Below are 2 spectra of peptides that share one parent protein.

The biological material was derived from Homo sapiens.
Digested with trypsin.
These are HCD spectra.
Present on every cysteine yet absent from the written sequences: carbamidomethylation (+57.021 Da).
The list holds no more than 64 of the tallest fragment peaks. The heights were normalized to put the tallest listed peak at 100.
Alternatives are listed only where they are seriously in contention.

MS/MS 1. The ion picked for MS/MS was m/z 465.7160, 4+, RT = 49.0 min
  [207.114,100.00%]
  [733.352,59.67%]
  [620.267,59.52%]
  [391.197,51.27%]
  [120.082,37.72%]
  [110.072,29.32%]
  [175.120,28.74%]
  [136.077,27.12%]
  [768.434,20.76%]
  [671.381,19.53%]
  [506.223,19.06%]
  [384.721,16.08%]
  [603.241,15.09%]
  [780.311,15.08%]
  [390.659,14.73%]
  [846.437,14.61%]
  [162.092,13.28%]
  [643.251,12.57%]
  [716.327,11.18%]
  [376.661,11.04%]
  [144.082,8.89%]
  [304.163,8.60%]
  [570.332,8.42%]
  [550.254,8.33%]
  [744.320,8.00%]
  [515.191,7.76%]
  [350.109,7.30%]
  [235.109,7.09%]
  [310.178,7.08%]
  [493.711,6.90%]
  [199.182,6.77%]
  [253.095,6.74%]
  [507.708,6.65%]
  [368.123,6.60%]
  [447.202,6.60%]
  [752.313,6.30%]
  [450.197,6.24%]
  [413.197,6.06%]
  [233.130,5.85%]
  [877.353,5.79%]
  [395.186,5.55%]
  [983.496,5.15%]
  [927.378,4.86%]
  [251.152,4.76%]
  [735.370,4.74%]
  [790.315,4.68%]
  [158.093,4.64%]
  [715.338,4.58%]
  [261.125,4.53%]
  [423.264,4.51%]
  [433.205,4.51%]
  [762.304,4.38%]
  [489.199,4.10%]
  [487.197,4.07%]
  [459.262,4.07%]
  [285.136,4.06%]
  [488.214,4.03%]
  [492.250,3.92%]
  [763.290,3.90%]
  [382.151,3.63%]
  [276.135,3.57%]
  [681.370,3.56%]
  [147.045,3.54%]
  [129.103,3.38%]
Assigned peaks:
175.120,y1
304.163,y2
391.197,y3
506.223,y4
620.267,y5
733.352,y6
846.437,y7
983.496,y8
492.250,y8^2
235.109,b2
877.353,b7
507.708,b8^2
158.093,y1-NH3
488.214,y4-H2O
489.199,y4-NH3
603.241,y5-NH3
715.338,y6-H2O
716.327,y6-NH3
207.114,a2
251.152,int. HL
253.095,int. DH
276.135,int. FQ
285.136,int. HF
368.123,int. DDH
413.197,int. HFQ
515.191,int. FDDH
550.254,int. HFQH
110.072,imm(H)
120.082,imm(F)
Proposed sequence: SFDDHFQHLLNDSER [0.99]

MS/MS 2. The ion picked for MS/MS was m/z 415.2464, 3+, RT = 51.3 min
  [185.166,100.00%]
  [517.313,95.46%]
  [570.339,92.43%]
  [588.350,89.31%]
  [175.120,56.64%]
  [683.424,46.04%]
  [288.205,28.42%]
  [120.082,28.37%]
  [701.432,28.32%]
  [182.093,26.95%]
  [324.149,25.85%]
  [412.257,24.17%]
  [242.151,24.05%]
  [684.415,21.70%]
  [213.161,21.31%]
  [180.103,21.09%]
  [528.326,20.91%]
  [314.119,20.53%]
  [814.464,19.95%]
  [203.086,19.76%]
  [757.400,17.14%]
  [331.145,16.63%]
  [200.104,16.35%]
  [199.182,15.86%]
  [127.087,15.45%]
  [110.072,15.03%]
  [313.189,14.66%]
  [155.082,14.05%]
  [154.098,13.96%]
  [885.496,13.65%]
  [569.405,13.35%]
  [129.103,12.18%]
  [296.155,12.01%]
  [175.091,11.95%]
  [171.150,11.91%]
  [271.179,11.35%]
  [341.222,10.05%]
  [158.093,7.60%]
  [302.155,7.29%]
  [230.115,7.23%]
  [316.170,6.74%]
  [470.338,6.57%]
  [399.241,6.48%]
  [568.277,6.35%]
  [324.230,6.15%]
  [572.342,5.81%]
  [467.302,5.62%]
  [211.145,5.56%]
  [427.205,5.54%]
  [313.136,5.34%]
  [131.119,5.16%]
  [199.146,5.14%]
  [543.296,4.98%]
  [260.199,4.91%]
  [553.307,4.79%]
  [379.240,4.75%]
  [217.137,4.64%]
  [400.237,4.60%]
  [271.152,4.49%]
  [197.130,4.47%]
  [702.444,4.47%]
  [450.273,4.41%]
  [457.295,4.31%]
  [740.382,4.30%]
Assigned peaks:
175.120,y1
288.205,y2
517.313,y4
588.350,y5
701.432,y6
213.161,b2
341.222,b3
412.257,b4
543.296,b5
158.093,y1-NH3
271.179,y2-NH3
399.241,y3-NH3
570.339,y5-H2O
683.424,y6-H2O
684.415,y6-NH3
814.464,y7-H2O
885.496,y8-H2O
185.166,a2
175.091,int. AM-CO
200.104,int. QA
203.086,int. AM
230.115,int. TQ
242.151,int. LQ
313.189,int. LQA
316.170,int. AML
331.145,int. QAM
Proposed sequence: VLQAMLATQLR [0.99]

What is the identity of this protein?
Glypican-1 (GPC1, P35052).

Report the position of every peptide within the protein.
VLQAMLATQLR (95-105), SFDDHFQHLLNDSER (106-120).

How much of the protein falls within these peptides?
covered=26; length=558 residues; coverage=5%